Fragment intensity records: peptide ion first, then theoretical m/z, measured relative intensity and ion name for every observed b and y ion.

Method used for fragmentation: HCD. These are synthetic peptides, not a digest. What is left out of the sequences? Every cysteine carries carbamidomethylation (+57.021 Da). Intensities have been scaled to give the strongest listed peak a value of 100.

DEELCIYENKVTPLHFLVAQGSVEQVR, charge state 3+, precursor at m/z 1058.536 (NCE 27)
175.119   26 = y1; 245.077   33 = b2; 274.187   7 = y2; 374.119   70 = b3; 402.246   7 = y3
487.203   37 = b4; 531.289   10 = y4; 647.234   16 = b5; 717.389   14 = y6; 735.397   22 = y13^2+
760.318   19 = b6; 774.410   42 = y7; 840.465   19 = y15^2+; 890.989   12 = y16^2+; 902.469   52 = y8
921.441   19 = b15^2+; 973.506   100 = y9; 994.975   25 = b16^2+; 1051.517   18 = b17^2+; 1061.592   7 = y19^2+
1072.575   67 = y10; 1101.051   16 = b18^2+; 1126.113   14 = y20^2+; 1136.570   12 = b19^2+; 1185.659   38 = y11
1200.599   10 = b20^2+; 1207.645   41 = y21^2+; 1264.187   12 = y22^2+; 1332.727   32 = y12; 1344.202   18 = y23^2+
1393.630   15 = b11; 1469.786   10 = y13; 1494.678   18 = b12; 1679.923   7 = y15; 1704.815   8 = b14

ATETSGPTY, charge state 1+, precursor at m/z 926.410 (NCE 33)
173.092   12 = b2; 182.081   6 = y1; 283.129   30 = y2; 302.135   5 = b3; 380.182   100 = y3
403.182   8 = b4; 437.203   36 = y4; 524.235   10 = y5; 547.236   3 = b6; 625.283   10 = y6
745.336   2 = b8

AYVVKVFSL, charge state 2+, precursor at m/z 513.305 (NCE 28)
132.102   21 = y1; 219.134   21 = y2; 235.108   100 = b2; 334.176   22 = b3; 366.202   5 = y3
433.245   4 = b4; 465.271   3 = y4; 561.340   6 = b5; 593.366   40 = y5; 660.408   20 = b6
692.434   82 = y6; 791.503   100 = y7; 807.476   8 = b7; 894.508   6 = b8; 954.566   4 = y8